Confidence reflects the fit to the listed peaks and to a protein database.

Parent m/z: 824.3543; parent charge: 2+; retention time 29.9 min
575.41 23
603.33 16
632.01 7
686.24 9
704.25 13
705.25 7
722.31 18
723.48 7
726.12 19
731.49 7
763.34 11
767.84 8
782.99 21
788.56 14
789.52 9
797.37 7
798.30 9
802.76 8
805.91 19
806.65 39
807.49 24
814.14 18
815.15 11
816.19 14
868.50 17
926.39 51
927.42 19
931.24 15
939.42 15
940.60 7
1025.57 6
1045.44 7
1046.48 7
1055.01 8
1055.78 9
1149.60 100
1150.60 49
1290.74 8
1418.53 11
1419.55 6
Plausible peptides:
1. FSAESTVYC[Carbamidomethyl]FPEPN, highly likely, 90%
Molecular formula: C74H102N16O25S
Calculated monoisotopic mass: 1646.6923 Da
Intensity explained: 26%
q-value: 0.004
Protein: Hypothetical_protein_-_conserved (LINF_350031300, A0A6L0XQK9)
Residues: 309-322
Neutral mass: 1646.694 Da
Residues whose order the peaks leave open: F1-T6, F10-E12, P13-N14
Labelled peaks:
575.41 23 ?
603.33 16 y5
632.01 7 ?
686.24 9 ?
704.25 13 b7-18
705.25 7 b7-18 13C
722.31 18 b7
723.48 7 b7 13C
726.12 19 ?
731.49 7 ?
763.34 11 y6
767.84 8 ?
782.99 21 ?
788.56 14 ?
789.52 9 ?
797.37 7 ?
798.30 9 ?
802.76 8 ?
805.91 19 ?
806.65 39 ?
807.49 24 ?
814.14 18 ?
815.15 11 ?
816.19 14 ?
868.50 17 ?
926.39 51 y7
927.42 19 y7 13C
931.24 15 ?
939.42 15 ?
940.60 7 ?
1025.57 6 y8
1045.44 7 b9
1046.48 7 ?
1055.01 8 ?
1055.78 9 ?
1149.60 100 ?
1150.60 49 ?
1290.74 8 ?
1418.53 11 b12
1419.55 6 b12 13C

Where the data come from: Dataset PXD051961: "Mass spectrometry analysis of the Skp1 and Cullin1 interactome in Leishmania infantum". Sample origin: Leishmania infantum. The sample: material: promastigote cells; genotype: 3xmyc-mCherry::SKP1 tagged; treatment: anti-myc pull-down, bait SKP1; extract: anti-myc immunoprecipitate, on-bead tryptic digest. Digest: trypsin. The measurements used LTQ Orbitrap Velos as the mass spectrometer and CID for fragmentation. Fragment tolerance: 0.5 m/z.